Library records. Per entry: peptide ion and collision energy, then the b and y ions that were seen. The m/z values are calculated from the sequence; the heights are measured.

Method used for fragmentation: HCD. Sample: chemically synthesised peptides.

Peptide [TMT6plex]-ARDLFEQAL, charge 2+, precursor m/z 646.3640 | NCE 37
132.10(19%) <y1> / 203.14(14%) <y2> / 301.21(3%) <b1> / 331.20(2%) <y3> / 343.21(6%) <b4²⁺> / 416.75(10%) <b5²⁺> / 457.31(3%) <b2> / 481.27(71%) <b6²⁺>
545.30(100%) <b7²⁺> / 572.34(13%) <b3> / 580.82(25%) <b8²⁺> / 685.42(3%) <b4> / 832.49(6%) <b5> / 961.53(18%) <b6> / 1089.59(8%) <b7> / 1160.63(1%) <b8>

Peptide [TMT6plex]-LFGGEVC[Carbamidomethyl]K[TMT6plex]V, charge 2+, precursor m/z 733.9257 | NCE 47
343.25(100%) <b1> / 475.34(20%) <y2> / 490.32(27%) <b2> / 547.34(16%) <b3> / 604.37(21%) <b4> / 635.37(33%) <y3> / 733.41(51%) <b5> / 832.48(14%) <b6>
863.49(2%) <y5> / 920.51(3%) <y6> / 977.53(8%) <y7> / 992.51(4%) <b7> / 1124.60(5%) <y8>

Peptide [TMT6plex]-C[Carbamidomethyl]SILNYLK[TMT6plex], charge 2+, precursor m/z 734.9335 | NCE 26
376.28(100%) <y1> / 390.20(63%) <b1> / 477.23(39%) <b2> / 489.36(52%) <y2> / 590.32(79%) <b3> / 652.42(41%) <y3> / 703.40(64%) <b4> / 766.47(72%) <y4>
817.44(44%) <b5> / 879.55(87%) <y5> / 980.51(48%) <b6> / 992.63(24%) <y6> / 1079.67(57%) <y7> / 1093.59(59%) <b7>

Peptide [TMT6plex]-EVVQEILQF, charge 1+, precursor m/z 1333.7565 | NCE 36
359.21(47%) <b1> / 458.28(56%) <b2> / 557.35(44%) <b3> / 685.41(53%) <b4> / 814.45(100%) <b5> / 927.53(28%) <b6> / 1040.62(9%) <b7> / 1168.68(1%) <b8>

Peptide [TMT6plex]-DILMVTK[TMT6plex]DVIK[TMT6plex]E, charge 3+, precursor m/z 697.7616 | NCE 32
345.20(30%) <b1> / 458.28(20%) <b2> / 505.32(20%) <y2> / 571.37(20%) <b3> / 595.38(10%) <y6²⁺> / 618.40(20%) <y3> / 630.39(20%) <b7²⁺> / 645.91(20%) <y7²⁺>
687.91(100%) <b8²⁺> / 695.44(20%) <y8²⁺> / 702.41(10%) <b4> / 717.47(40%) <y4> / 737.44(20%) <b9²⁺> / 760.96(30%) <y9²⁺> / 793.98(20%) <b10²⁺> / 801.47(10%) <b5>
817.50(40%) <y10²⁺> / 832.50(10%) <y5> / 874.04(30%) <y11²⁺>

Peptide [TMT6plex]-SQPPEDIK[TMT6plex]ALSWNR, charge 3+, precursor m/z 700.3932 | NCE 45
175.12(61%) <y1> / 289.16(7%) <y2> / 317.20(95%) <b1> / 445.26(100%) <b2> / 475.24(6%) <y3> / 542.31(6%) <b3> / 562.27(18%) <y4> / 608.87(24%) <y8²⁺>
666.39(5%) <y9²⁺> / 675.36(14%) <y5> / 677.39(11%) <b8²⁺> / 712.91(8%) <b9²⁺> / 730.91(2%) <y10²⁺> / 746.39(22%) <y6> / 768.41(7%) <b5> / 769.45(4%) <b10²⁺>
779.43(15%) <y11²⁺> / 827.96(11%) <y12²⁺> / 883.44(31%) <b6> / 996.52(8%) <b7> / 1103.65(6%) <y7> / 1216.74(11%) <y8> / 1331.76(4%) <y9> / 1460.81(3%) <y10>
1557.86(8%) <y11> / 1654.91(3%) <y12>

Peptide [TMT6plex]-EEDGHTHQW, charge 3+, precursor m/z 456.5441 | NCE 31
205.10(23%) <y1> / 333.16(8%) <y2> / 354.66(3%) <y5²⁺> / 359.21(16%) <b1> / 383.17(7%) <y6²⁺> / 399.18(19%) <b5²⁺> / 449.71(16%) <b6²⁺> / 470.21(4%) <y3>
488.26(27%) <b2> / 518.24(33%) <b7²⁺> / 571.26(9%) <y4> / 582.27(25%) <b8²⁺> / 603.28(100%) <b3> / 660.30(68%) <b4> / 708.32(2%) <y5> / 765.34(1%) <y6>
797.36(32%) <b5> / 898.41(35%) <b6> / 1009.41(2%) <y8> / 1035.47(1%) <b7>

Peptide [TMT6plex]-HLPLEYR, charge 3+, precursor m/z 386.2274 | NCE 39
175.12(20%) <y1> / 184.12(9%) <b1²⁺> / 240.66(1%) <b2²⁺> / 338.18(43%) <y2> / 339.18(12%) <y5²⁺> / 367.23(100%) <b1> / 467.22(20%) <y3> / 480.31(22%) <b2>
580.31(26%) <y4> / 677.36(16%) <y5>

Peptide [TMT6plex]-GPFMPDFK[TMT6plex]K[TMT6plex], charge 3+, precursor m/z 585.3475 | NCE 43
287.19(62%) <b1> / 367.27(3%) <y2²⁺> / 376.28(54%) <y1> / 384.24(8%) <b2> / 440.80(100%) <y3²⁺> / 498.32(3%) <y4²⁺> / 531.31(68%) <b3> / 546.84(44%) <y5²⁺>
612.36(14%) <y6²⁺> / 662.35(44%) <b4> / 685.90(4%) <y7²⁺> / 689.88(5%) <b8²⁺> / 733.53(5%) <y2> / 734.43(13%) <y8²⁺> / 759.41(2%) <b5> / 874.43(38%) <b6>
880.60(15%) <y3> / 995.63(5%) <y4> / 1021.50(3%) <b7> / 1092.68(32%) <y5>

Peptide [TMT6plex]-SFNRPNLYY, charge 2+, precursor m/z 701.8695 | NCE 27
182.08(8%) <y1> / 317.20(18%) <b1> / 345.14(21%) <y2> / 367.71(19%) <b4²⁺> / 464.27(10%) <b2> / 473.26(18%) <b6²⁺> / 529.80(35%) <b7²⁺> / 578.31(10%) <b3>
611.33(100%) <b8²⁺> / 669.32(18%) <y5> / 734.41(22%) <b4> / 825.43(6%) <y6> / 939.47(10%) <y7> / 1086.54(18%) <y8>

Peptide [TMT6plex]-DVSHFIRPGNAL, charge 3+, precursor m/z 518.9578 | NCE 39
132.10(26%) <y1> / 203.14(7%) <y2> / 334.68(30%) <b4²⁺> / 345.20(67%) <b1> / 408.22(13%) <b5²⁺> / 444.27(37%) <b2> / 464.76(3%) <b6²⁺> / 471.26(13%) <y5>
512.79(2%) <y9²⁺> / 531.30(100%) <b3> / 542.81(10%) <b7²⁺> / 591.34(2%) <b8²⁺> / 619.85(7%) <b9²⁺> / 627.36(15%) <y6> / 668.36(23%) <b4> / 676.87(47%) <b10²⁺>
712.39(3%) <b11²⁺> / 740.44(35%) <y7> / 815.42(4%) <b5> / 887.51(36%) <y8> / 928.51(2%) <b6>

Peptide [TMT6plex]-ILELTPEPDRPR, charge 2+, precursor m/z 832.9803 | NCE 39
175.12(14%) <y1> / 272.17(55%) <y2> / 343.25(82%) <b1> / 428.27(81%) <y3> / 456.34(46%) <b2> / 484.25(15%) <y8²⁺> / 585.38(100%) <b3> / 640.35(35%) <y5>
661.86(2%) <y11²⁺> / 697.40(9%) <b10²⁺> / 698.46(51%) <b4> / 745.92(6%) <b11²⁺> / 799.51(57%) <b5> / 866.45(22%) <y7> / 967.50(8%) <y8> / 1025.61(21%) <b7>
1080.58(10%) <y9> / 1209.62(7%) <y10> / 1237.69(17%) <b9> / 1322.71(9%) <y11>

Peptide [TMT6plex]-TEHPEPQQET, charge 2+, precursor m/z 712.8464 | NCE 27
377.17(6%) <y3> / 412.21(3%) <b5²⁺> / 460.26(5%) <b2> / 460.74(2%) <b6²⁺> / 483.22(12%) <y8²⁺> / 524.77(13%) <b7²⁺> / 588.80(26%) <b8²⁺> / 597.32(40%) <b3>
602.28(58%) <y5> / 653.32(61%) <b9²⁺> / 694.37(2%) <b4> / 823.41(100%) <b5> / 828.37(21%) <y7> / 965.43(1%) <y8> / 1048.53(11%) <b7> / 1176.58(1%) <b8>

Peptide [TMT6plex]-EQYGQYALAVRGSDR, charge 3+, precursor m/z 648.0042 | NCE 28
175.12(98%) <y1> / 290.15(2%) <y2> / 295.65(2%) <y5²⁺> / 345.19(2%) <y6²⁺> / 359.21(22%) <b1> / 377.18(2%) <y3> / 380.71(3%) <y7²⁺> / 434.20(21%) <y4>
437.25(4%) <y8²⁺> / 472.77(3%) <y9²⁺> / 487.27(33%) <b2> / 554.30(4%) <y10²⁺> / 618.33(2%) <y11²⁺> / 646.84(10%) <y12²⁺> / 650.33(22%) <b3> / 689.37(1%) <y6>
707.36(24%) <b4> / 728.37(15%) <y13²⁺> / 754.91(7%) <b11²⁺> / 760.41(2%) <y7> / 783.42(4%) <b12²⁺> / 792.40(27%) <y14²⁺> / 826.93(2%) <b13²⁺> / 835.41(68%) <b5>
873.49(2%) <y8> / 884.45(100%) <b14²⁺> / 944.53(2%) <y9> / 998.48(14%) <b6> / 1069.52(19%) <b7> / 1182.60(6%) <b8> / 1253.64(3%) <b9> / 1352.70(2%) <b10>